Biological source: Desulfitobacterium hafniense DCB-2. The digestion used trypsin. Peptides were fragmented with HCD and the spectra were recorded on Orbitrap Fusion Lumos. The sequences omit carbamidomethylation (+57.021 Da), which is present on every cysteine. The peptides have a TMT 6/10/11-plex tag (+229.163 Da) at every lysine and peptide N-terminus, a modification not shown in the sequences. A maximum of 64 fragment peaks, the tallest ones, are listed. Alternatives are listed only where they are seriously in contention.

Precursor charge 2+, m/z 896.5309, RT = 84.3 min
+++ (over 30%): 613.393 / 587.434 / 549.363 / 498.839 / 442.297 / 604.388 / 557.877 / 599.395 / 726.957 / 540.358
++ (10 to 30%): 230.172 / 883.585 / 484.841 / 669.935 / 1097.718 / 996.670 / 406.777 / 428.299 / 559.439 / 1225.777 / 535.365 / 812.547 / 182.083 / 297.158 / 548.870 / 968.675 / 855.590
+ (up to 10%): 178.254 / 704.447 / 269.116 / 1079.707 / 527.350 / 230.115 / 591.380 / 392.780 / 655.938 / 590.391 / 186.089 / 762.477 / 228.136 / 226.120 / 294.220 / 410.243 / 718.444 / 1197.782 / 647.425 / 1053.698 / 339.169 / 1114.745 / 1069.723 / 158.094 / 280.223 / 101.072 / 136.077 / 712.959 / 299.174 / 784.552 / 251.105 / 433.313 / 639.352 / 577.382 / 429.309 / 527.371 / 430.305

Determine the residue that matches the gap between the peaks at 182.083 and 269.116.
The step is 87.033; serine (S) has residue mass 87.032 and matches it.

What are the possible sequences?
* KPQALTQLNASY (0.99)

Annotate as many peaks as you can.
613.393 is b7(2+), 587.434 is b1, 549.363 is b6(2+), 604.388 is b7-H2O(2+), 726.957 is b9(2+), 540.358 is b6-H2O(2+), 230.172 is whole tag, 883.585 is b4, 669.935 is b8(2+), 1097.718 is b6, 996.670 is b5, 559.439 is a1, 1225.777 is b7, 812.547 is b3, 182.083 is y1, 297.158 is int PQA, 968.675 is a5, 855.590 is a4, 269.116 is y2, 1079.707 is b6-H2O, 230.115 is int TQ, 186.089 is int NA, 762.477 is b10(2+), 228.136 is int LN, 226.120 is int PQ, 410.243 is int PQAL, 718.444 is b9-NH3(2+), 1197.782 is a7, 1069.723 is a6, 158.094 is int NA-CO, 101.072 is Imm-Q, 136.077 is Imm-Y, 299.174 is int LNA, 784.552 is a3, 251.105 is y2-H2O, 639.352 is int PQALTQ

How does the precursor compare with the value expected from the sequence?
The calculated value is m/z 896.5221, and the resulting error is +9.8 ppm.

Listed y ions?
y1 and y2.

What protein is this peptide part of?
Aliphatic sulfonates family ABC transporter, periplsmic ligand-binding protein (Dhaf_3641, B8FQX1), residues 36 to 47.

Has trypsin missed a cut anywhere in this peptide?
Missed sites: 0.